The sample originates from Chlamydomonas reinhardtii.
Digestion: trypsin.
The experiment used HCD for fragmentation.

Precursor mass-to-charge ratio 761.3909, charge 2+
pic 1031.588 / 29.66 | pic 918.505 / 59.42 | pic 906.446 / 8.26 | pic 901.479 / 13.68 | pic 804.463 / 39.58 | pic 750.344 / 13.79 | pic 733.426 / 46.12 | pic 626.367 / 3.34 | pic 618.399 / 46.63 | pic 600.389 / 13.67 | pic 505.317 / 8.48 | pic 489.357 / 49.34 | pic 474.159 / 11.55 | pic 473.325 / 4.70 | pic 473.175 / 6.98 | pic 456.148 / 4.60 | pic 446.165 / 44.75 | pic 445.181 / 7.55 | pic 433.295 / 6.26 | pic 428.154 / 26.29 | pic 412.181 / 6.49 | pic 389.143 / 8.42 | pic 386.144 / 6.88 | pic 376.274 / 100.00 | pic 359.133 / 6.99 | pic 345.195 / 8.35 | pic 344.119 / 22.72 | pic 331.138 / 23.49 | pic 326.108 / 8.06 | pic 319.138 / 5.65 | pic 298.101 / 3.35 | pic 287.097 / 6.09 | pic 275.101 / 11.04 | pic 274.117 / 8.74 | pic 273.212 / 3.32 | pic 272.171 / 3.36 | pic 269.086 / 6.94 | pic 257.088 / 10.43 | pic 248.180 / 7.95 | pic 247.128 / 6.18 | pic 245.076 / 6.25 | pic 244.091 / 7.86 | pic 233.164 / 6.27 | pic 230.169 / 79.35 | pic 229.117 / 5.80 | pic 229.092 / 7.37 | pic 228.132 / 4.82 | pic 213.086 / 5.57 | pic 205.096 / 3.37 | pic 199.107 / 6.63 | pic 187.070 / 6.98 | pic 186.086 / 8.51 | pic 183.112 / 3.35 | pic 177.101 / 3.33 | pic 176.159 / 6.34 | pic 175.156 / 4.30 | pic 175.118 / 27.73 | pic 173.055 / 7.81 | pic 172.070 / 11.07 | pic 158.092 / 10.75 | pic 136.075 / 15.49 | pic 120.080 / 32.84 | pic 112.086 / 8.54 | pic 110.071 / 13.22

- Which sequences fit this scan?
  DGNGFINADELK[+229.1629]
How sure: 99%
Alternative assignments: -

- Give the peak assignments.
  * 120.080 = Imm-F
* 158.092 = NA-CO internal
* 172.070 = GN internal
* 173.055 = b2+
* 177.101 = GF-CO internal
* 186.086 = NA internal
* 187.070 = AD internal
* 205.096 = GF internal
* 228.132 = IN internal
* 229.092 = GNG internal
* 230.169 = cleaved tag
* 245.076 = DE internal
* 269.086 = b3-H2O+
* 287.097 = b3+
* 319.138 = NGF internal
* 326.108 = b4-H2O+
* 344.119 = b4+
* 376.274 = y1+
* 473.175 = b5-H2O+
* 474.159 = b5-NH3+
* 489.357 = y2+
* 600.389 = y3-H2O+
* 618.399 = y3+
* 733.426 = y4+
* 804.463 = y5+
* 901.479 = y6-NH3+
* 918.505 = y6+
* 1031.588 = y7+